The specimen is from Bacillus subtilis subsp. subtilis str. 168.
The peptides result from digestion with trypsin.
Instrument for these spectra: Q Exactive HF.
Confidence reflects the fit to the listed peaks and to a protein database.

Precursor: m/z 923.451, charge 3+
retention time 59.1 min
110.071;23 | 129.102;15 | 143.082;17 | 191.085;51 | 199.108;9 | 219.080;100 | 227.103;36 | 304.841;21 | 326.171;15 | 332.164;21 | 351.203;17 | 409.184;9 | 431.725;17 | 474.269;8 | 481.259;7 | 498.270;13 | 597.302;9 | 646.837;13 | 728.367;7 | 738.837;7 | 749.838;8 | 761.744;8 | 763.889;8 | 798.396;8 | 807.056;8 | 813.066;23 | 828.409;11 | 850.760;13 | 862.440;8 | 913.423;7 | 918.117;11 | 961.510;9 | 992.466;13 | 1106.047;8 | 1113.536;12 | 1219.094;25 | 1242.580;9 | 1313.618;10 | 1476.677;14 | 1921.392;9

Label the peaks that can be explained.
351.203 = y3 +FGK | 498.270 = y4 +F | 798.396 = y6 +YH | 913.423 = y7 +D | 1113.536 = y9 +TV | 1242.580 = y10 +E | 1313.618 = y11 +A | 1476.677 = y12 +Y | 738.837 = y12^2 | 992.466 = y17^2 | 1106.047 = y19^2 +VK | 1219.094 = y21^2 +PE | 813.066 = y21^3 | 850.760 = y22^3 +L | 219.080 = b2 +SM | 332.164 = b3 +L | 597.302 = b11^2 | 646.837 = b12^2 +V | 728.367 = b13^2 +Y | 763.889 = b14^2 +A | 828.409 = b15^2 +E | 129.102 = y1-H2O | 191.085 = a2 | 199.108 = int. PE-CO | 227.103 = int. PE | 326.171 = int. PEV | 409.184 = int. PSSH | 110.071 = imm. H

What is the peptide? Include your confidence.
SMLPEVKPSSHVYAETVDYHFFGK
Estimated confidence: secure